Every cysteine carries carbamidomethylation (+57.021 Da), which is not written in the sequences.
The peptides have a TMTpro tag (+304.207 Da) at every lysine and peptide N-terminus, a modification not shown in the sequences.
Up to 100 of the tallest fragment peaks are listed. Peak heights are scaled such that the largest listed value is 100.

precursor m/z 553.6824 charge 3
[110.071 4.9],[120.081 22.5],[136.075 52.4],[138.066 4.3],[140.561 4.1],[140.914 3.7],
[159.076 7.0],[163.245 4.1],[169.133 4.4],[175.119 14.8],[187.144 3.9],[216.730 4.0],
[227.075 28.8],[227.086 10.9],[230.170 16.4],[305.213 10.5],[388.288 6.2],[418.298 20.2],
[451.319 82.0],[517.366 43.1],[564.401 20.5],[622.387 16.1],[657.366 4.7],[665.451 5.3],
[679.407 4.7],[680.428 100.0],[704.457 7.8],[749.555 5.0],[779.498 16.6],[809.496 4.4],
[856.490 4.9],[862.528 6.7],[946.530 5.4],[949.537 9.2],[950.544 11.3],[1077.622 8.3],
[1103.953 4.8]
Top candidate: LVYVASGTIK
Match confidence: confident, 99%
Elemental formula: C65[13C]14H133N13[15N]4O20 | Calculated monoisotopic mass: 1658.0264 Da | Precursor error: -0.6 ppm | Bond coverage: 7 of 9 | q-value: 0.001 | Stretches of unproven order: A5-G7
Peak annotations: 451.319 y1, 564.401 y2, 665.451 y3, 418.298 b1, 517.366 b2, 680.428 b3, 779.498 b4, 704.457 y4-H2O, 862.528 y6-H2O, 1077.622 b8-H2O, 159.076 int(AS), 136.075 imm Y, 305.213 tag ion

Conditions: Proteins were proteolysed with trypsin. Spectra from Orbitrap Exploris 480. Multiply charged fragments may be listed at their singly charged m/z, since the data were charge-deconvoluted.